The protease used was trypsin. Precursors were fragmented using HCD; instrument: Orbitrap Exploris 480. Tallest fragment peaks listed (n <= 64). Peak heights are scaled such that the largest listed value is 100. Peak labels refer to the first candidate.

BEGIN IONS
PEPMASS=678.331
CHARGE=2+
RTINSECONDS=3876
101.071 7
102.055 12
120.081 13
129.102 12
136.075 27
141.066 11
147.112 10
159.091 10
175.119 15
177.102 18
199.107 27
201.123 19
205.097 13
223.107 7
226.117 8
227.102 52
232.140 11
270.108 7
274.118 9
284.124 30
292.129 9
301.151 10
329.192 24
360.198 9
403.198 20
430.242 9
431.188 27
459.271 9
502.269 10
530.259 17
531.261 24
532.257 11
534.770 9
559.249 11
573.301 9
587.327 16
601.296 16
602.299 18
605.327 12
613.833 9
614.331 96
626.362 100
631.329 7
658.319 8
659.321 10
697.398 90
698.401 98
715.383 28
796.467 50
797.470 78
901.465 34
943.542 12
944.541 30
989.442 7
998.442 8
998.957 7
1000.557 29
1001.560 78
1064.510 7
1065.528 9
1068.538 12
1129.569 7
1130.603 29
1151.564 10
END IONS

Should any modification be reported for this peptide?
No reportable modification.

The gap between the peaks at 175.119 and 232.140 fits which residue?
The residue matching the gap of 57.021 is glycine (G), residue mass 57.021.

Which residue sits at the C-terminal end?
R = arginine.

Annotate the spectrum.
175.119  y1
232.140  y2
360.198  y3
459.271  y4
587.327  y5
715.383  y6
901.465  y7
1151.564  y9
205.097  b2
292.129  b3
274.118  b3-H2O
177.102  a2
101.071  Q immonium
120.081  F immonium
136.075  Y immonium
159.091  W immonium

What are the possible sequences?
GFSYWQQVQGR (99%)
Probable second peptide in the scan: GAPEGFVAPVTPGR (2+, m/z 677.86): b3 226.117, y3 329.192, y4 430.242, b6 559.249, y6 626.362, b7 658.319, y7 697.398, y8 796.467, y10 1000.557